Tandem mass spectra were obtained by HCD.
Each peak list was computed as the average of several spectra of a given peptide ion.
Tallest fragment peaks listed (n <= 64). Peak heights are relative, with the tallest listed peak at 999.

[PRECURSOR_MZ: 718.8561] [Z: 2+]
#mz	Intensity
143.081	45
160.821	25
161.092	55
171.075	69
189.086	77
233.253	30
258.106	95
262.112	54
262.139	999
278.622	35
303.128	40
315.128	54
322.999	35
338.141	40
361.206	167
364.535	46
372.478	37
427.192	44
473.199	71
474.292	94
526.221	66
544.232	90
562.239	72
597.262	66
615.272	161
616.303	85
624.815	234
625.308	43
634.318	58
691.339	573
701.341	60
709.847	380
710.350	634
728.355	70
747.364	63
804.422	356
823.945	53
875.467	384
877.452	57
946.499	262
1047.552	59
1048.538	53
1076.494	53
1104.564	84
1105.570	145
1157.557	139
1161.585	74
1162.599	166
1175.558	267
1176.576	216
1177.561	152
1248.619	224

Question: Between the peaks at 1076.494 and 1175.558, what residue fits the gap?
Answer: Peak-to-peak difference 99.064; matches valine (V), residue mass 99.068.

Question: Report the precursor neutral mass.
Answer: In daltons, 1435.698, from (m/z − 1.00728) × 2.

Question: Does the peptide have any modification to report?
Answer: Yes. Mods: carbamidomethylation on C11.

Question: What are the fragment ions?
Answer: 262.14 = y2, 710.35 = precursor-17^2, 691.34 = y6, 875.47 = y8, 709.85 = precursor-18^2, 804.42 = y7, 1175.56 = b13, 946.50 = y9, 624.82 = y13^2, 1248.62 = y13, 1176.58 = b13 isotope, 361.21 = y3, 615.27 = b8-18, 1177.56 = b13 2nd isotope, 1157.56 = b13-18, 258.11 = b3-18, 474.29 = y4, 544.23 = b7-18, 616.30 = y5-18, 1104.56 = y11, 189.09 = b2, 1161.59 = y12, 562.24 = b7, 473.20 = b6-18, 728.36 = b9-18, 171.08 = b2-18, 1047.55 = y10, 634.32 = y5, 161.09 = a2, 315.13 = b4-18, 1048.54 = y10 isotope, 1076.49 = b12, 143.08 = int. AA, 625.31 = y13^2 isotope, 303.13 = int. TSGG

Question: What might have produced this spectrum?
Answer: STSGGTAALGC[+57.0215]LVKD
Reliability: firm, 99%
Alternatives: none